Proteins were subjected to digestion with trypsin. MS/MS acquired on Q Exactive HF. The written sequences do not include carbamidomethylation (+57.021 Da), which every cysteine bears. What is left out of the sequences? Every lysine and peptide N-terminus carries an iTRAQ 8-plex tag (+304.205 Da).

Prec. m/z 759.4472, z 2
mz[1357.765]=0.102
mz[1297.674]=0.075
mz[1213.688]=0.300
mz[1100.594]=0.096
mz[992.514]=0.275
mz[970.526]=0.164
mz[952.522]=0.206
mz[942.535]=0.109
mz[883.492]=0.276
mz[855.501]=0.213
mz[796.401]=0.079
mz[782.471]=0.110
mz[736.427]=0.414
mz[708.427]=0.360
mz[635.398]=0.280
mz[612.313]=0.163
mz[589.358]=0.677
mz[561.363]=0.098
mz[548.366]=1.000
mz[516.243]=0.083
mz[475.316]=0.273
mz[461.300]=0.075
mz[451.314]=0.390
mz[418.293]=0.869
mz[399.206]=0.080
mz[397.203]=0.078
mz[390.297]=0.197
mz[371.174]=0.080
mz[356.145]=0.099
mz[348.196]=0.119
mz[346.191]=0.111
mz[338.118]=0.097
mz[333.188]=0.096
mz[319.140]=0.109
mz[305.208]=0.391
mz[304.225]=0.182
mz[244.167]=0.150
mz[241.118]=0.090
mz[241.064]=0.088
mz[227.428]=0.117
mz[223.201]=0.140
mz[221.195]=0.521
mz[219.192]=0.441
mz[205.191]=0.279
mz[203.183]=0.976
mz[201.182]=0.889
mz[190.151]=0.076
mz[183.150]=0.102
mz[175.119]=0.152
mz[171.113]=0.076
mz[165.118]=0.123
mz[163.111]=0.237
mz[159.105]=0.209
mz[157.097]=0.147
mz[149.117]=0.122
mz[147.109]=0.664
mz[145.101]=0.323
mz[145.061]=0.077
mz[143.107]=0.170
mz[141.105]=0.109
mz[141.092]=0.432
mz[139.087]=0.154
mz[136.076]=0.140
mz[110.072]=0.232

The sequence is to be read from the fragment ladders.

Since the precursor at m/z 759.4472 has charge 2+, its neutral mass is 1516.880 Da.

The y ladder begins at 19.018 (water plus a proton) and is read from the C-terminus:
y1 451.314: +432.296 = K(+304.21)
y2 548.366: +97.052 = P
y3 635.398: +87.032 = S
y4 782.471: +147.073 = F
y? 1100.594: +318.123 = residues not identified by this step
Interval from the last y ion to the full peptide (MH+): 417.29 = L/I with the terminal +304.21

b series read N-terminus first; origin at a proton (1.007):
b1 418.293: +417.286 = L/I with the terminal +304.21
b2 475.316: +57.023 = G
b3 589.358: +114.042 = N
b4 736.427: +147.069 = F
b5 883.492: +147.065 = F
b6 970.526: +87.034 = S
Interval from the last b ion to the full peptide (MH+ less H2O): 529.35 = perhaps K(+304.21) + P (order unknown)

The matching sequence is LGNFFSPK, which has a calculated mass of 1516.886 Da. The masses do not tell L from I, so that choice is not read from the ladders.

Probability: 99%
Peak labels: y_1 451.314; y_2 548.366; y_3 635.398; y_4 782.471; y_7 1100.594; b_1 418.293; b_2 475.316; b_3 589.358; b_4 736.427; b_5 883.492; b_6 970.526; b_6-18 952.522; a_1 390.297; a_3 561.363; a_4 708.427; a_5 855.501; a_6 942.535; internal GNF 319.140; whole tag 305.208